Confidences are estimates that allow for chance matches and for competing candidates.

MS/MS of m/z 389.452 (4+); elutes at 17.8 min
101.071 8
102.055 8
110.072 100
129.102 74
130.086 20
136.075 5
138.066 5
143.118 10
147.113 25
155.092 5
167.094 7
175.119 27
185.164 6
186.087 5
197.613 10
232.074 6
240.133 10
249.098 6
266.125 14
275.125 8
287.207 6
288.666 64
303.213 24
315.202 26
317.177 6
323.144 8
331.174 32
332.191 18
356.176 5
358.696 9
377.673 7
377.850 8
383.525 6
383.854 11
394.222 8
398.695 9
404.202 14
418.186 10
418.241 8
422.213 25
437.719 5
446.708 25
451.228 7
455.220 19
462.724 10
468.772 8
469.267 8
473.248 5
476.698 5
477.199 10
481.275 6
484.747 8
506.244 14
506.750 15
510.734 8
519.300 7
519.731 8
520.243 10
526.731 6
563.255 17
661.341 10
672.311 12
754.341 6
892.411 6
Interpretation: HHVLH(+57.02)DQNVDKR - 0.60
Assignments: 175.12 = y1 +R | 303.21 = y2 +K | 418.24 = y3 +D | 437.72 = y7^2 | 473.25 = y11^3 | 275.13 = b2 +HH | 138.07 = b2^2 | 398.70 = b6^2 | 462.72 = b7^2 +Q | 469.27 = b4-H2O | 101.07 = immonium Q | 110.07 = immonium H

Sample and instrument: Sample source (organism): Mus musculus. Experimental condition: genotype: wild type; material: bladder; extract: integral membrane fraction (carbonate-extracted); time: adult. The digest was prepared with trypsin.